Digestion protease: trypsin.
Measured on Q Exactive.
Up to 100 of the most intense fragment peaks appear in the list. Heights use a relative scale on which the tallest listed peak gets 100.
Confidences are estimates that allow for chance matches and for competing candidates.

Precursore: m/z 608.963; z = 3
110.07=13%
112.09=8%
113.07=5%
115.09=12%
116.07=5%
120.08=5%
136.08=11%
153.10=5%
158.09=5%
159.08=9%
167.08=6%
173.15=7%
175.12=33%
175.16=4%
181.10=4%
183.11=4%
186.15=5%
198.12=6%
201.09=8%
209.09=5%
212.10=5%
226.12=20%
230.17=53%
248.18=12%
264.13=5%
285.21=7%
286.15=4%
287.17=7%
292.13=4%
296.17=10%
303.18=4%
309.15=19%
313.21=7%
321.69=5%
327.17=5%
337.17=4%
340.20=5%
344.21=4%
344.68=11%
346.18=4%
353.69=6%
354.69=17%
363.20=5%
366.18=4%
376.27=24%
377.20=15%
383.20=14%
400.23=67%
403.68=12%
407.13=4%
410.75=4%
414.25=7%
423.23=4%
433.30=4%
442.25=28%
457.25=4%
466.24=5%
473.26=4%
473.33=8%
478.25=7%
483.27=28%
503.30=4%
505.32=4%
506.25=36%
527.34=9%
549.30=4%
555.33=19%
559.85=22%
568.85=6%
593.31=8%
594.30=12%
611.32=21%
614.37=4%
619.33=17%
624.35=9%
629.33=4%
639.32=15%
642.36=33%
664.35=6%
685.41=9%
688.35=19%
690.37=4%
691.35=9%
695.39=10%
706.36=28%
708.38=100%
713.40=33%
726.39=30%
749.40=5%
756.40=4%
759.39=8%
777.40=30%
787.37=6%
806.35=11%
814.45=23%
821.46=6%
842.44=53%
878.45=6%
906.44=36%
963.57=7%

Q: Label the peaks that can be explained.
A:
m/z 175.12: y1
m/z 303.18: y2
m/z 400.23: y3
m/z 806.35: y6
m/z 403.68: y6²⁺
m/z 377.20: b1
m/z 506.25: b2
m/z 619.33: b3
m/z 706.36: b4
m/z 777.40: b5
m/z 906.44: b6
m/z 158.09: y1-NH3
m/z 286.15: y2-NH3
m/z 383.20: y3-NH3
m/z 483.27: y4-H3PO4
m/z 611.32: y5-H3PO4
m/z 708.38: y6-H3PO4
m/z 354.69: y6-H3PO4²⁺
m/z 821.46: y7-H3PO4
m/z 442.25: b2-CH4SO
m/z 555.33: b3-CH4SO
m/z 642.36: b4-CH4SO
m/z 688.35: b4-H2O
m/z 713.40: b5-CH4SO
m/z 759.39: b5-H2O
m/z 842.44: b6-CH4SO
m/z 478.25: a2
m/z 749.40: a5
m/z 878.45: a6
m/z 407.13: int PQT(+79.97)
m/z 112.09: imm R-NH3
m/z 230.17: tag ion

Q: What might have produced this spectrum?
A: (+229.16)-M(+15.99)EISAELPQT(+79.97)PQR, 99%

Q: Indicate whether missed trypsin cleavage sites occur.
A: No missed cleavages.